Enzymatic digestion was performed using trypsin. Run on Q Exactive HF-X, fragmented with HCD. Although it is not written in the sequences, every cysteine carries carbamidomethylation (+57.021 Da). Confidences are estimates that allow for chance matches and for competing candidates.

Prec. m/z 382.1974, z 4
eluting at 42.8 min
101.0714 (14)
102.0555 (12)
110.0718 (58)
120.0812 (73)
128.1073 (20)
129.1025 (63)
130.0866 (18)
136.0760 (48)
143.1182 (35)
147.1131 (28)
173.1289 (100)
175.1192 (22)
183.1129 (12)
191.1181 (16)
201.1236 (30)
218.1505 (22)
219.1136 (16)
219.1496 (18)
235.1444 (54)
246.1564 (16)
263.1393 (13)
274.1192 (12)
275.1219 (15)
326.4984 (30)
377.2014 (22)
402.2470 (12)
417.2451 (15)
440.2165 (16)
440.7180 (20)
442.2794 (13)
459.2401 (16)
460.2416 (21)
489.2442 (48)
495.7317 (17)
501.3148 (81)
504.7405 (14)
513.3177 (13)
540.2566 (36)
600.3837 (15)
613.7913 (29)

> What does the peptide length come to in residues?
The peptide is 14 residues long.

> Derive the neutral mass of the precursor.
In daltons, 1524.760, from (m/z − 1.00728) × 4.

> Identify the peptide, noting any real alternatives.
VTVFAEGCHGHLAK
Match confidence: 0.99

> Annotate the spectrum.
E immonium (102.06) | H immonium (110.07) | F immonium (120.08) | y_1-H2O (129.10) | y_1-NH3 (130.09) | y_1 (147.11) | a_2 (173.13) | b_2-H2O (183.11) | b_2 (201.12) | y_2 (218.15) | y_8++ (440.22) | y_9-H2O++ (495.73) | y_9++ (504.74) | y_10++ (540.26) | y_11++ (613.79)

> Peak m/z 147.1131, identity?
The peak at m/z 147.1131 comes from y_1, that is, the last residue (K), charge 1+.

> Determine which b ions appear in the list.
b2.